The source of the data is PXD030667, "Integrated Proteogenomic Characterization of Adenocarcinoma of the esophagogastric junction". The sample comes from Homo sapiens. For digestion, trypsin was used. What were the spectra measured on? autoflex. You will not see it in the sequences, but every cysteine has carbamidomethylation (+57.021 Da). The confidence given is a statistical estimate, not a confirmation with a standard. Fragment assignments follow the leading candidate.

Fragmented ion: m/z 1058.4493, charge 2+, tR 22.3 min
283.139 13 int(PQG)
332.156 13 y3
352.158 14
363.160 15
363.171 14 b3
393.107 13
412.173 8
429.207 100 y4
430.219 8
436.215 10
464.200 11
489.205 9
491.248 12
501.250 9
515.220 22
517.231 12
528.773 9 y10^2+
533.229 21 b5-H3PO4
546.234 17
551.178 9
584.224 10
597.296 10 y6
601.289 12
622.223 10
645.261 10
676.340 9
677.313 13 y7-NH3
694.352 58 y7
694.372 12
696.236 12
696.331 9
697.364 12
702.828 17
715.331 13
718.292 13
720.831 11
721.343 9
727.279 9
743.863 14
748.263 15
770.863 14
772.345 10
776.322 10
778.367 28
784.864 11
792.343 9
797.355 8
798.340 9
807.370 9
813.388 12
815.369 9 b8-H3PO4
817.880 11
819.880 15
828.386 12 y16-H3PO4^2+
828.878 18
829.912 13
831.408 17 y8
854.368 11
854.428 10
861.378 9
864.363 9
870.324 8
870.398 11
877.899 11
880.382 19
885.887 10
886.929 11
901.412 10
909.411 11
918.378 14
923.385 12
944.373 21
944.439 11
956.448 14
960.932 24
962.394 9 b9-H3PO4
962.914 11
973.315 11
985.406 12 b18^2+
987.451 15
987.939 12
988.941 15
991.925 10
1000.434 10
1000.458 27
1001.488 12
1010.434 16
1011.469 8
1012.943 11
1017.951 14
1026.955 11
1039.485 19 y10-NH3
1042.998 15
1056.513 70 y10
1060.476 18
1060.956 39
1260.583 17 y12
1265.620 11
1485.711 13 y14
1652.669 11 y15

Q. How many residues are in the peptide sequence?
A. The peptide has 19 residues.

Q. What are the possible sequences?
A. YAQTS(ph)PQGM(ox)PQHPPAPQGQ
Confidence: 90%
Next best: YAQT(ph)SPQGM(ox)PQHPPAPQGQ (prob. 5%)